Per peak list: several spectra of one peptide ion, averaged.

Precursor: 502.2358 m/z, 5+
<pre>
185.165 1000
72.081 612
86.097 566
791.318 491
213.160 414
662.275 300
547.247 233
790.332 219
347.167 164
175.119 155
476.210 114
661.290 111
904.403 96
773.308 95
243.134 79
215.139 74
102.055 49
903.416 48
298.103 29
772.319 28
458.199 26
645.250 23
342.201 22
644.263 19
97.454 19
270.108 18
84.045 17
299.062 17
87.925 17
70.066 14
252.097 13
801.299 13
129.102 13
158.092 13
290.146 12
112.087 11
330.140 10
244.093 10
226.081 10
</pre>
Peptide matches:
* TN(deam)SC(cam)VAIMDGTTPRVLENAEGDR: tentative, 45%
* TNSC(cam)VAIMDGTTPRVLEN(deam)AEGDR: tentative, 45%
Interpreted peaks for the first candidate:
<pre>
185.165 1000 <internal VL-CO>
72.081 612 <V immonium>
86.097 566 <L/I immonium>
791.318 491 <n/a>
213.160 414 <internal VL>
662.275 300 <n/a>
547.247 233 <y5>
790.332 219 <y7>
347.167 164 <y3>
175.119 155 <y1>
476.210 114 <y4>
661.290 111 <y6>
904.403 96 <n/a>
773.308 95 <y7-NH3>
243.134 79 <internal LE>
215.139 74 <internal LE-CO>
102.055 49 <E immonium>
903.416 48 <y8>
298.103 29 <n/a>
772.319 28 <y7-H2O>
458.199 26 <y4-H2O>
645.250 23 <n/a>
342.201 22 <internal VLE>
644.263 19 <y6-NH3>
97.454 19 <n/a>
270.108 18 <n/a>
84.045 17 <E-H2O immonium>
299.062 17 <n/a>
87.925 17 <n/a>
70.066 14 <P immonium>
252.097 13 <n/a>
801.299 13 <n/a>
129.102 13 <n/a>
158.092 13 <y1-NH3>
290.146 12 <y2>
112.087 11 <R-NH3 immonium>
330.140 10 <y3-NH3>
244.093 10 <internal EN>
226.081 10 <internal EN-H2O>
</pre>

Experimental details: Organism(s): Escherichia coli. For these spectra the fragmentation method was HCD.